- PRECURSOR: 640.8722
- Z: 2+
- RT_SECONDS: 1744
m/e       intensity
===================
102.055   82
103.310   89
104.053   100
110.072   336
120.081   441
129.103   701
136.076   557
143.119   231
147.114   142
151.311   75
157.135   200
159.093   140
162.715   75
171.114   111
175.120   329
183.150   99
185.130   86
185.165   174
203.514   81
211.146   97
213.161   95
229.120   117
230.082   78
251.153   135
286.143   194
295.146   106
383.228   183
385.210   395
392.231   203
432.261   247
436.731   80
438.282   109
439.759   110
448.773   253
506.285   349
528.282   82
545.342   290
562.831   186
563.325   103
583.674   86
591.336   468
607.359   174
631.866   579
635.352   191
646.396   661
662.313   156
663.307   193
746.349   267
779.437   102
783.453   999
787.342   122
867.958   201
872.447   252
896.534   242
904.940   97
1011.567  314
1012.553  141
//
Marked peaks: 110.072 = imm(H), 129.103 = a2, 143.119 = int GL-CO, 171.114 = int GL, 175.120 = y1, 229.120 = int LD, 251.153 = int LH, 286.143 = int GLD, 383.228 = y7-H2O^2+, 385.210 = b4, 392.231 = y7^2+, 432.261 = y4, 439.759 = y8-H2O^2+, 448.773 = y8^2+, 506.285 = y9^2+, 545.342 = y5, 562.831 = y10^2+, 591.336 = y11^2+, 607.359 = a6, 631.866 = parent-H2O^2+, 635.352 = b6, 646.396 = y6, 783.453 = y7, 896.534 = y8, 1011.567 = y9
Peptide candidates:
1. VGLDLHTISGIR (high)
Calculated mass: 1279.7248 Da | Precursor error: +3.9 ppm | Intensity explained: 63% | Protein match: Glycosyltransferase (C3Y92_18900, A0A4P6HR33) | Protein positions: 339-350 | Order not fixed by the main ion series: S9-I11

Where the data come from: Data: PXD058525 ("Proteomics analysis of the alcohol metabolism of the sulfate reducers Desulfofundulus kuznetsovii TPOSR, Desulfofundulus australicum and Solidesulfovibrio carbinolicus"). Enzyme: trypsin. Fragment spectra were generated by HCD and measured on Orbitrap Exploris 480.